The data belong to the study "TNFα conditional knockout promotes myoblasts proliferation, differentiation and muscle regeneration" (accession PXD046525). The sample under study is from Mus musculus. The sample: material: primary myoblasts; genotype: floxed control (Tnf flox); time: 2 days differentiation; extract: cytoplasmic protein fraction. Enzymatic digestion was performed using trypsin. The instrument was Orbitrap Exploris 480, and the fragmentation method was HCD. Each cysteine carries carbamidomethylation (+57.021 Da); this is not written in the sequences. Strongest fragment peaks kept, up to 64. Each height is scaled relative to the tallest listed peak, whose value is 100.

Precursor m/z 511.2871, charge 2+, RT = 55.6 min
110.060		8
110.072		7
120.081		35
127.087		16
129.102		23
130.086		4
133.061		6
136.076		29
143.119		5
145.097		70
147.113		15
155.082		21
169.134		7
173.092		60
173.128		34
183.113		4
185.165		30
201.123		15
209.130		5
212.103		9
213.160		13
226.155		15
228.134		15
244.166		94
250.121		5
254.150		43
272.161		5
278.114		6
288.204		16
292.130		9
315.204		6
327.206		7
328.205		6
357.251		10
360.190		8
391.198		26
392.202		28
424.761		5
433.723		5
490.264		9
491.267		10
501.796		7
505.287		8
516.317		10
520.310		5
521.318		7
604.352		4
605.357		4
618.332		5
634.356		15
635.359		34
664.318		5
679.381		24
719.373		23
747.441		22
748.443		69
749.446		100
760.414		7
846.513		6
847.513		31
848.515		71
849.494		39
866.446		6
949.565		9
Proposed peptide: ATGLYLDLR [confident, 98%]
Chemical formula: C46H76N12O14; Calculated monoisotopic mass: 1020.5604 Da; Backbone bonds with an ion: 4 of 8; Protein's organism: Mus musculus; Order not shown by the fragments: A1-T2, G3-L4, L6-D7, L8-R9
Peak assignments: 136.076: Imm-Y, 145.097: a2, 155.082: b2-H2O, 173.092: b2, 212.103: b3-H2O, 288.204: y2, 516.317: y4, 679.381: y5, 849.494: y7
Likely co-fragmented peptide: ATVLNYLPK (2+), giving 147.113: y1, 244.166: y2, 272.161: b3, 357.251: y3, 634.356: y5, 747.441: y6, 846.513: y7